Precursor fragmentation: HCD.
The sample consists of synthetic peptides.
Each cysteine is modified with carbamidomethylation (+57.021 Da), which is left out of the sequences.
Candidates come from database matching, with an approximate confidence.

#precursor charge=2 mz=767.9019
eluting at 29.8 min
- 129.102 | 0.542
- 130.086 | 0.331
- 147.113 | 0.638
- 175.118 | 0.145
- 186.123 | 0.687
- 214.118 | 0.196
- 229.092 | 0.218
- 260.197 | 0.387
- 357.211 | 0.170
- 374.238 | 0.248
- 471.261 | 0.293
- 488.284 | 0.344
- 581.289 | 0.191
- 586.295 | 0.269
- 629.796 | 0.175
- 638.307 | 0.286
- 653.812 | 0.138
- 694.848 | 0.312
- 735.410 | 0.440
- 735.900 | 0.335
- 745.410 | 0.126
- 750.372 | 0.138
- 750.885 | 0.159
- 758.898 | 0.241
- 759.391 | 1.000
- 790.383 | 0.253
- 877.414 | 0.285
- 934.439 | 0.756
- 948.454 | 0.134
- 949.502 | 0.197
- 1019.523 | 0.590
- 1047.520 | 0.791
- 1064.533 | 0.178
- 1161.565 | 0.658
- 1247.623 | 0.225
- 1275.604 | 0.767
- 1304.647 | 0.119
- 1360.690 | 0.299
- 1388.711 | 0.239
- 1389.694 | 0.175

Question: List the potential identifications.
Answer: NVTRDGFSGINNLK [99%]

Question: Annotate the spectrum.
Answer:
mz,ion
147.11,y1 +K
260.20,y2 +L
374.24,y3 +N
488.28,y4 +N
745.41,y7 +SGI
949.50,y9 +GF
1064.53,y10 +D
214.12,b2 +NV
471.26,b4 +TR
586.30,b5 +D
790.38,b7 +GF
877.41,b8 +S
934.44,b9 +G
1047.52,b10 +I
1161.57,b11 +N
581.29,b11 2+
1275.60,b12 +N
638.31,b12 2+
694.85,b13 2+ +L
129.10,y1-H2O
130.09,y1-NH3
357.21,y3-NH3
1304.65,y12-NH3
629.80,b12-NH3 2+
186.12,a2
1019.52,a10
758.90,parent-H2O 2+
759.39,parent-NH3 2+
229.09,internal-NN

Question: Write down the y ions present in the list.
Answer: y1, y2, y3, y4, y7, y9 and y10.

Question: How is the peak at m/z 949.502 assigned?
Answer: At m/z 949.502: y9, corresponding to the last 9 residues (GFSGINNLK), charge 1+.